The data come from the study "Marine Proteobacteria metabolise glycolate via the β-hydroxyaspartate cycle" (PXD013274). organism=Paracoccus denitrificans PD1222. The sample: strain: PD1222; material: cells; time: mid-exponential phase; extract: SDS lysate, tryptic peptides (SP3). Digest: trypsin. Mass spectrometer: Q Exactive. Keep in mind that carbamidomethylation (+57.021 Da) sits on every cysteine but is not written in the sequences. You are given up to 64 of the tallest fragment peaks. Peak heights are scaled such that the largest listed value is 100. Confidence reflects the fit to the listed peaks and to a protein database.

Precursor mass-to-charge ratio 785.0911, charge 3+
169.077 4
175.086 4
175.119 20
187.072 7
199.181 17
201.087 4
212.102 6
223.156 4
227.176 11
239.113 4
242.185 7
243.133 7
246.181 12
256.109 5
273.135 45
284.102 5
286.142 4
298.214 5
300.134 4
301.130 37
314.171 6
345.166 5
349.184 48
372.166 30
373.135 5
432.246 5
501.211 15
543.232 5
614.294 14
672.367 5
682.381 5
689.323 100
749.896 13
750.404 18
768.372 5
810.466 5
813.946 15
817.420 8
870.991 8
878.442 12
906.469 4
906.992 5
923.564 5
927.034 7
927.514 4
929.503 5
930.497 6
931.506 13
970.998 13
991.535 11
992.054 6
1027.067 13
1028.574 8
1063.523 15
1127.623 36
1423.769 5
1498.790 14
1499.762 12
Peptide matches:
1) NWAELIKPTQLEIKPGADSSR 99%
Formula: C104H169N29O33 | Calculated mass: 2352.2438 Da | Precursor error: +3.3 ppm | Protein match: DNA-directed RNA polymerase subunit alpha (rpoA, A1B052) | Protein positions: 5-25 | Protein's organism: Paracoccus denitrificans | Precursor neutral mass: 2352.251 Da
Explained peaks: 175.119 is y1, 349.184 is y3, 689.323 is y7, 345.166 is y7^2, 817.420 is y8, 930.497 is y9, 1498.790 is y14, 749.896 is y14^2, 813.946 is y15^2, 927.034 is y17^2, 1027.067 is y19^2, 301.130 is b2, 372.166 is b3, 501.211 is b4, 614.294 is b5, 1423.769 is b12, 284.102 is b2-NH3, 273.135 is a2, 187.072 is AD internal, 199.181 is LI-CO internal, 201.087 is AE internal, 227.176 is LI internal, 242.185 is IK internal, 243.133 is EL internal, 314.171 is AEL internal, 682.381 is PTQLEI internal, 750.404 is y14^2 isotope